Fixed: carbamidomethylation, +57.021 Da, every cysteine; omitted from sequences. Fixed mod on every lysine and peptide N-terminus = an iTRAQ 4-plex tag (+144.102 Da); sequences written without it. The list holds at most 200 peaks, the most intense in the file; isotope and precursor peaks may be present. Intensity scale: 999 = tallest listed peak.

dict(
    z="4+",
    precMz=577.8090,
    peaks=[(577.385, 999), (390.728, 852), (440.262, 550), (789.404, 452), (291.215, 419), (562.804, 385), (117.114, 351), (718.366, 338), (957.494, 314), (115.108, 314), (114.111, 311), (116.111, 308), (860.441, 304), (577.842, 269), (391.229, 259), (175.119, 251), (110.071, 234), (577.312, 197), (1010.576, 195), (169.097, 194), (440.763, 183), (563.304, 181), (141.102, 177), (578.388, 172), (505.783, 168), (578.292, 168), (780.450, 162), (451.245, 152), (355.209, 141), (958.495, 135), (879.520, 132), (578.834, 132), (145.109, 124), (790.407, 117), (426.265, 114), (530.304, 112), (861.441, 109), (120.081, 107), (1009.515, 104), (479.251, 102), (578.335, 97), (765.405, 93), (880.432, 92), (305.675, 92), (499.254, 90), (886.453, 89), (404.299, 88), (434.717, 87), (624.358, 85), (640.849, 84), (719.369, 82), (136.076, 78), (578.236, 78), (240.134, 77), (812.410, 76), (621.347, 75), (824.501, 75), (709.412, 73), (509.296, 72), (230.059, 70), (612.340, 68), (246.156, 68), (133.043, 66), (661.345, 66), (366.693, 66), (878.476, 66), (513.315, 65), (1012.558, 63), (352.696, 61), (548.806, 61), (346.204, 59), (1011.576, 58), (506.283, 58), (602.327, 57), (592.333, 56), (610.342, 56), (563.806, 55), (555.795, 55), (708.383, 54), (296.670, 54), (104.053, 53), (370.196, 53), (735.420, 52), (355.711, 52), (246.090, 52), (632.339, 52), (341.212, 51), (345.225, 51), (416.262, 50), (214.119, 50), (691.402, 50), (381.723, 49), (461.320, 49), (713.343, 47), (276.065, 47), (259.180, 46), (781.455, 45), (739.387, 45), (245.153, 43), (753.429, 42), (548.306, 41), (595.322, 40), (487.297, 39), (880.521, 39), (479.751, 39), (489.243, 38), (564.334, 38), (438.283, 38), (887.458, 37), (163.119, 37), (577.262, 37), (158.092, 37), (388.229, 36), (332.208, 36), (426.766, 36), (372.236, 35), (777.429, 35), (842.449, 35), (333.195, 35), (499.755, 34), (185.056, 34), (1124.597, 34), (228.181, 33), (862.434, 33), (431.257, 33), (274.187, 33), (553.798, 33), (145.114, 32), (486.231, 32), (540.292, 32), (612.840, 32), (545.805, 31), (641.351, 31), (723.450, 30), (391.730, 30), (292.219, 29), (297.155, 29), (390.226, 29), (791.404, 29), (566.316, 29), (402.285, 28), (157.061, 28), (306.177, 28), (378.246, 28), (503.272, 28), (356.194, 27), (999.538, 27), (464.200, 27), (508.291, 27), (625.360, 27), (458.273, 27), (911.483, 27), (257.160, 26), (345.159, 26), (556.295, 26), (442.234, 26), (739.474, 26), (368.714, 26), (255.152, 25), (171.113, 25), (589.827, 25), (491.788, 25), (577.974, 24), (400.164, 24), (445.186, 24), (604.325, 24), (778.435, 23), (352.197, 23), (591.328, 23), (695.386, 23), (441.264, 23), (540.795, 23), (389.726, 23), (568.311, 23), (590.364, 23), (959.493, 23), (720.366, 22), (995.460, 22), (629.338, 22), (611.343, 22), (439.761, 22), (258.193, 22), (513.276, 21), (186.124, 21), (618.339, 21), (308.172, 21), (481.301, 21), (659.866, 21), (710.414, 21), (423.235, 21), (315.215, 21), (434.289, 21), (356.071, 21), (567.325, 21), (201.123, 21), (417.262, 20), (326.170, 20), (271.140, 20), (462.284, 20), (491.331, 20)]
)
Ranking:
  GGLHTVAVMNVGAPAAGMNAAVR (almost certain)
Mods: only the fixed ones; Elemental formula: C95[13C]3H166N31[15N]O28S2; Calculated mass: 2307.2062 Da; Error: +0.3 ppm; Bonds covered: 20 of 22; Measured neutral mass: 2307.207 Da
Fragment matches: 104.053 [Imm-M], 110.071 [Imm-H], 114.111 [reporter ion], 115.108 [reporter ion], 116.111 [reporter ion], 117.114 [reporter ion], 141.102 [int AP-CO], 145.109 [whole tag], 158.092 [y1-NH3], 169.097 [int AP], 171.113 [int GL], 175.119 [y1], 186.124 [int NV-CO], 201.123 [int TV], 214.119 [int NV], 240.134 [int APA], 246.090 [int MN], 255.152 [b4(2+)], 257.160 [y2-NH3], 271.140 [int NVG], 274.187 [y2], 296.670 [b5-H2O(2+)], 297.155 [int GAPA], 305.675 [b5(2+)], 306.177 [b5(2+) iso1], 308.172 [int GLH], 345.159 [int VMN], 345.225 [y3], 346.204 [b6-H2O(2+)], 352.197 [int LHT], 355.209 [b6(2+)], 355.711 [b6(2+) iso1], 356.194 [int NAAV], 372.236 [b3], 381.723 [b7-H2O(2+)], 390.728 [b7(2+)], 391.229 [b7(2+) iso1], 391.730 [b7(2+) iso2], 416.262 [y4], 417.262 [y4 iso1], 431.257 [b8-H2O(2+)], 440.262 [b8(2+)], 440.763 [b8(2+) iso1], 441.264 [b8(2+) iso2], 479.251 [y10(2+)], 479.751 [y10(2+) iso1], 481.301 [a4], 505.783 [b9(2+)], 506.283 [b9(2+) iso1], 509.296 [b4], 513.276 [y5-NH3], 530.304 [y5], 553.798 [b10-H2O(2+)], 562.804 [b10(2+)], 563.304 [b10(2+) iso1], 563.806 [b10(2+) iso2], 592.333 [b5-H2O], 610.342 [b5], 611.343 [b5 iso1], 612.340 [b11(2+)], 612.840 [b11(2+) iso1], 632.339 [b12-NH3(2+)], 640.849 [b12(2+)], 641.351 [b12(2+) iso1], 661.345 [y6], 691.402 [b6-H2O], 709.412 [b6], 710.414 [b6 iso1], 718.366 [y7], 719.369 [y7 iso1], 720.366 [y7 iso2], 780.450 [b7], 781.455 [b7 iso1], 789.404 [y8], 790.407 [y8 iso1], 791.404 [y8 iso2], 860.441 [y9], 861.441 [y9 iso1], 879.520 [b8], 880.521 [b8 iso1], 957.494 [y10], 958.495 [y10 iso1], 959.493 [y10 iso2], 1009.515 [b21-NH3(2+)], 1124.597 [b10]

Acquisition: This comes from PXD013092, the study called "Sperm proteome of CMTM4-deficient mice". Sampled organism(s): Mus musculus. Sample details: material: sperm; itraq mix: Cmtm4 knockout and wild type. Protease used: trypsin. The instrument was Q Exactive.